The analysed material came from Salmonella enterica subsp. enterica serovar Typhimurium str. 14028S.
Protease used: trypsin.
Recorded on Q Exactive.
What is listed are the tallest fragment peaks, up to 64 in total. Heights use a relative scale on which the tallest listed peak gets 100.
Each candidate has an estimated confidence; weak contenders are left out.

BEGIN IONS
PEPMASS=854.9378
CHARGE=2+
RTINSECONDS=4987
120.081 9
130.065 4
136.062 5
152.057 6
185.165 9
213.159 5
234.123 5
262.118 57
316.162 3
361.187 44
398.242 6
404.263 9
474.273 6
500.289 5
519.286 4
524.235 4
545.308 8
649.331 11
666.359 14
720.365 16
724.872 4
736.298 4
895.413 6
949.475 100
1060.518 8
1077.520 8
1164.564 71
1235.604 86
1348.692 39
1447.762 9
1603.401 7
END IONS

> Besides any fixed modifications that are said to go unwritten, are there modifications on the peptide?
No modifications to list.

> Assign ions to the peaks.
404.263 = y3 +RTK; 519.286 = y4 +D; 666.359 = y5 +F; 949.475 = y8 +PAD; 1164.564 = y10 +SQ; 1235.604 = y11 +A; 1348.692 = y12 +L; 1447.762 = y13 +V; 262.118 = b2 +FN; 361.187 = b3 +V; 474.273 = b4 +L; 545.308 = b5 +A; 649.331 = y5-NH3; 1060.518 = y9-NH3; 234.123 = a2; 185.165 = int. VL-CO; 213.159 = int. VL; 398.242 = int. NVLA; 120.081 = immonium F

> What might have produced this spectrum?
FNVLASQPADFDRTK 99%

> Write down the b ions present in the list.
b2, b3, b4 and b5.

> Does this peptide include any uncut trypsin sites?
1, on the C-terminal side of R13.

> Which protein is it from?
Ribose import binding protein RbsB (rbsB, P0A2C5, Salmonella typhimurium), residues 179 to 193; number of other genes with the same peptide: 4.

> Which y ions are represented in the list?
y3, y4, y5, y8, y10, y11, y12 and y13.